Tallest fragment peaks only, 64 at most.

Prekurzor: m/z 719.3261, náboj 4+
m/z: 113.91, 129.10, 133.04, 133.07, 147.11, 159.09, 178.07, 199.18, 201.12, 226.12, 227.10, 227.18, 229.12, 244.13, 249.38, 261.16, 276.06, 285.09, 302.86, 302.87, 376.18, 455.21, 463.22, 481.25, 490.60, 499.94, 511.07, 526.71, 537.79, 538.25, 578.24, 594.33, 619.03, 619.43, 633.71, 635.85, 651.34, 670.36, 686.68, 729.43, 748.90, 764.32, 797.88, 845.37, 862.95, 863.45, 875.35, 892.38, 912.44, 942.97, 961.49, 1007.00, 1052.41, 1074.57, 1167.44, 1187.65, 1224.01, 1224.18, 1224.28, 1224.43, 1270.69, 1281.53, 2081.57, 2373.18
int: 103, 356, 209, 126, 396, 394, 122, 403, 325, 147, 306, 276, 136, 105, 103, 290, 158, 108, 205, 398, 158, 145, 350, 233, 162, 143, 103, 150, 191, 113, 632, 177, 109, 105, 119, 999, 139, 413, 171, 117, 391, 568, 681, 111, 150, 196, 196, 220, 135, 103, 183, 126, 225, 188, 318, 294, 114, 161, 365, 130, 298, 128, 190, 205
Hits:
1. LLTSSHHNALLT(+79.97)PELDC(+57.02)QWDSDNK | 99%
Modifications: phosphorylation on T12 and carbamidomethylation on C17
Elemental formula: C119H185N34O45PS
Calculated mass: 2873.2691 Da
Intensity explained: 70%
Bond coverage: 14 of 23
Protein: DmX-like protein 2 (DMXL2, Q8TDJ6)
Residues: 665-688
Peptide ends: one end was not made by the enzyme
Order taken from the database: T3-A9, T12-E14
Assigned peaks: y1 +K = 147.11, y2 +N = 261.16, y3 +D = 376.18, y4 +S = 463.22, y5 +D = 578.24, y6 +W = 764.32, y7 +Q = 892.38, y8 +C(+57.02) = 1052.41, y8++ = 526.71, y9 +D = 1167.44, b2 +LL = 227.18, b9 = 961.49, b9++ = 481.25, b10 +L = 1074.57, b10++ = 537.79, b11 +L = 1187.65, b11++ = 594.33, b14++ +T(+79.97)PE = 797.88, y1-H2O = 129.10, y2-NH3 = 244.13, y7-NH3 = 875.35, b12-H3PO4 = 1270.69, b12-H3PO4++ = 635.85, b14-H3PO4++ = 748.90, b16-H3PO4++ = 862.95, b17-H3PO4++ = 942.97, b18-H3PO4++ = 1007.00, a2 = 199.18, internal-LD-CO = 201.12, internal-PE = 227.10, internal-LD = 229.12, internal-DC(+57.02) = 276.06, internal-PELD = 455.21, immonium C(cam) = 133.04, immonium W = 159.09, b16-H3PO4++ isotope = 863.45

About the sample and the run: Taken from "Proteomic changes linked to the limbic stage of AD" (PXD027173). This sample is of Homo sapiens origin. Experimental condition: material: brain tissue, entorhinal cortex; clinical group: Alzheimer's disease (Braak stage III-IV); extract: Fe(III)-IMAC phosphopeptide enrichment. The proteins were cleaved with trypsin. Peptides were fragmented with HCD and the spectra were recorded on Q Exactive HF.